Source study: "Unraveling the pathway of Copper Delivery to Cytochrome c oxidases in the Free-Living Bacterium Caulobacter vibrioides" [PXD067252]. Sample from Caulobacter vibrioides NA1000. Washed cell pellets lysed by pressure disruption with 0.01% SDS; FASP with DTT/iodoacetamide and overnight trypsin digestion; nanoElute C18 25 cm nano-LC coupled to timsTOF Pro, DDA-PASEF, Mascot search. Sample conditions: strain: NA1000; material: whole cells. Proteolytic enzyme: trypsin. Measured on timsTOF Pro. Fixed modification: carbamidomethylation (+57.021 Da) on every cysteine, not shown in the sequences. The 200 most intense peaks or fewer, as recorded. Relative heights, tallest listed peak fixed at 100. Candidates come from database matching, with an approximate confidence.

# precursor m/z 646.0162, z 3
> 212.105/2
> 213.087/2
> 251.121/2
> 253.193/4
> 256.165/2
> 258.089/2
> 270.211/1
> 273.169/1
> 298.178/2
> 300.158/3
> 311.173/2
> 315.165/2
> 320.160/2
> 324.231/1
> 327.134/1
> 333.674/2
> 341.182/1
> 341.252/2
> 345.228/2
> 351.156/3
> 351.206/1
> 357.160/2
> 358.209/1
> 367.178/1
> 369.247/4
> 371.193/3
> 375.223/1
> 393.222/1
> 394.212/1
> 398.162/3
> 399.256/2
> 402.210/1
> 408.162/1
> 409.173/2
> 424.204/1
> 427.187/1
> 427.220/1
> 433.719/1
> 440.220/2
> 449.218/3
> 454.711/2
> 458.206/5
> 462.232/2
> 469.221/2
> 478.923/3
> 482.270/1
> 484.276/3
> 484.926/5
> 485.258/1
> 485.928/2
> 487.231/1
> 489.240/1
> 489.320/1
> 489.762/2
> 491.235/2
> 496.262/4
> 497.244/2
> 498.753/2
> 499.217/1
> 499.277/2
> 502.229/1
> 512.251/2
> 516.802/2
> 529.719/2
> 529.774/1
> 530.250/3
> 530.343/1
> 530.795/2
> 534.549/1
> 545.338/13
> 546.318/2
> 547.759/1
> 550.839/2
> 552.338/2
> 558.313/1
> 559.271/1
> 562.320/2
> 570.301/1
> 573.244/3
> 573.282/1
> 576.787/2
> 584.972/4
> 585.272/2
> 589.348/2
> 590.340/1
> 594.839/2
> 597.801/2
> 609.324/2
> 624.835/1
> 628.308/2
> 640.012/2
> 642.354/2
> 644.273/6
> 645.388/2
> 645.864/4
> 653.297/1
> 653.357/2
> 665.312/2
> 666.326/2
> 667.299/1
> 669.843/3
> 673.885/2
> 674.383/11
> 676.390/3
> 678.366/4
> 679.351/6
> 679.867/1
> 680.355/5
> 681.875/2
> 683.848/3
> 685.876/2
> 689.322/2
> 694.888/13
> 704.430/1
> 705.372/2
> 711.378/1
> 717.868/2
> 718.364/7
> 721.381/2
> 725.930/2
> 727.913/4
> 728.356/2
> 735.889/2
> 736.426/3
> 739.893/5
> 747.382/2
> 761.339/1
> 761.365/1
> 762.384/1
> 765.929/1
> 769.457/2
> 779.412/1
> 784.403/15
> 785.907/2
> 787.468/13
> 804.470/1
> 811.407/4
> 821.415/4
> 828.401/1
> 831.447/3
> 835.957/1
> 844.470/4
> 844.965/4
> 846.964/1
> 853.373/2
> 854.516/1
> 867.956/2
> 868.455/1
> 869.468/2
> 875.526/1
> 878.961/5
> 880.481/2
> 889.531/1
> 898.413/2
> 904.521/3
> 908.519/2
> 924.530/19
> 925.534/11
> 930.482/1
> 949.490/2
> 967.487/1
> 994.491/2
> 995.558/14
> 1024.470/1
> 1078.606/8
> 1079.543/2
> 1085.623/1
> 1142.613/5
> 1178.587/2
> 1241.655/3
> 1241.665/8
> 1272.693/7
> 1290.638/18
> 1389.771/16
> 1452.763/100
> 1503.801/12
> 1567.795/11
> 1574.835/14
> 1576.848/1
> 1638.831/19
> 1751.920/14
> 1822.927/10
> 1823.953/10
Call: IALADPNVM[Oxidation]AHLEGLTVR
Probability: 0.99
PTMs: oxidation on M9 | Theoretical neutral mass: 1935.0248 Da | Mass error: +1.0 ppm | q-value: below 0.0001 | Protein match: Leucine--tRNA ligase (leuS, B8GW27) | Position in protein: 829-846 | Species: Caulobacter vibrioides | Observed mass: 1935.027 Da
Identified fragments: 1452.763 (y13) | 924.530 (y8) | 1638.831 (y15) | 784.403 (y14²⁺) | 1574.835 (y15-CH4SO) | 995.558 (y9) | 1751.920 (y16) | 787.468 (y7) | 545.338 (y5) | 1503.801 (y14-CH4SO) | 674.383 (y6) | 925.534 (y8 13C) | 1567.795 (y14) | 1822.927 (y17) | 1241.665 (y11) | 1078.606 (y10-CH4SO) | 718.364 (y13-NH3²⁺) | 458.206 (PNVM[Oxidation] internal) | 1142.613 (y10) | 678.366 (y12²⁺) | 811.407 (y15-NH3²⁺) | 369.247 (b4) | 371.193 (ALAD internal) | 484.276 (b5) | 669.843 (y12-NH3²⁺) | 300.158 (LAD internal) | 311.173 (PNV internal) | 213.087 (DP internal) | 640.012 (parent-H2O³⁺) | 994.491 (b10-H2O) | 867.956 (y16-NH3²⁺) | 341.252 (a4) | 469.221 (M[Oxidation]AHL internal) | 717.868 (y13-H2O²⁺) | 256.165 (ALA internal) | 769.457 (y7-H2O) | 358.209 (y3-NH3) | 868.455 (y16-NH3²⁺ 13C)